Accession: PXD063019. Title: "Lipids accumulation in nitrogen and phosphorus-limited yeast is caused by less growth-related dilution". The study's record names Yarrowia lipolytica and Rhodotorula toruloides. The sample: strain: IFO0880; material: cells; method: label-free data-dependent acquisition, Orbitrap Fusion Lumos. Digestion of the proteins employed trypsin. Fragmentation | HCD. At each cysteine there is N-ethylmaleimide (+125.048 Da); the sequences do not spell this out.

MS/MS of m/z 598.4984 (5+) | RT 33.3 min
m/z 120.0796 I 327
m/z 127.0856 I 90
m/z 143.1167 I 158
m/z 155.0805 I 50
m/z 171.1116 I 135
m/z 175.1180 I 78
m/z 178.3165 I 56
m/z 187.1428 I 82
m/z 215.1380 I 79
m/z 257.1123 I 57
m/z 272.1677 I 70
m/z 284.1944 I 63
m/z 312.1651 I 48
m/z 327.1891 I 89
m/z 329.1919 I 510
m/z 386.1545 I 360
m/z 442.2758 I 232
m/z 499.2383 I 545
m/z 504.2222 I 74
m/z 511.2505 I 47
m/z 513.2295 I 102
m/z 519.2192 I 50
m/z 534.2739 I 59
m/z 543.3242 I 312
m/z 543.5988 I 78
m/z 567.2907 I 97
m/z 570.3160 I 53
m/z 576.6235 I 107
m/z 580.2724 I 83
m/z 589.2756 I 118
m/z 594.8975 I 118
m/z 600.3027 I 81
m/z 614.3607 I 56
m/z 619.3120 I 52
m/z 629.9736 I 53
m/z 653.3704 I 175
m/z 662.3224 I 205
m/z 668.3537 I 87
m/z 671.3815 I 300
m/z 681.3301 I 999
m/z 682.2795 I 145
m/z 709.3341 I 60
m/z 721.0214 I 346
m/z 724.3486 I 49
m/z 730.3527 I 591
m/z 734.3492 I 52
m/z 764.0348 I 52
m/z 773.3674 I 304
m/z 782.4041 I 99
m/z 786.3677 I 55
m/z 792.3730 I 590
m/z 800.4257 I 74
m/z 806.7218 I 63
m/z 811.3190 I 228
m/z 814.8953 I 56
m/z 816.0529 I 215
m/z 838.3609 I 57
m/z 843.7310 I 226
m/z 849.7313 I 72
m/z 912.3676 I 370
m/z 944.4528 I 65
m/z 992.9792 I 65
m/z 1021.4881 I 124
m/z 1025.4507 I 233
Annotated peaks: 175.1180: y(1); 272.1677: y(2); 329.1919: y(3); 442.2758: y(4); 543.3242: y(5); 614.3607: y(6); 671.3815: y(7); 800.4257: y(8); 155.0805: b(2); 838.3609: b(8); 814.8953: b(15)++; 543.5988: b(15)+++; 576.6235: b(16)+++; 600.3027: b(17)+++; 619.3120: b(18)+++; 992.9792: b(19)++; 662.3224: b(19)+++; 1021.4881: b(20)++; 681.3301: b(20)+++; 730.3527: b(21)+++; 773.3674: b(22)+++; 792.3730: b(23)+++; 816.0529: b(24)+++; 849.7313: b(25)+++; 312.1651: y(3)-NH3; 653.3704: y(7)-H2O; 327.1891: y(7)-H2O++; 127.0856: a(2); 594.8975: parent-H2O^5; 143.1167: int(VA-CO); 171.1116: int(VA); 187.1428: int(TL-CO); 215.1380: int(TL); 120.0796: imm(F)
Proposed sequence: GPPGERDESRKPGQHVAGEGFEGATLGPR (99%)
Modified residues: none
Chemical formula: C126H198N42O43
Calculated monoisotopic mass: 2987.4598 Da
Error: -1.4 ppm
Share of listed intensity explained: 62%
Backbone bonds with an ion: 16 of 28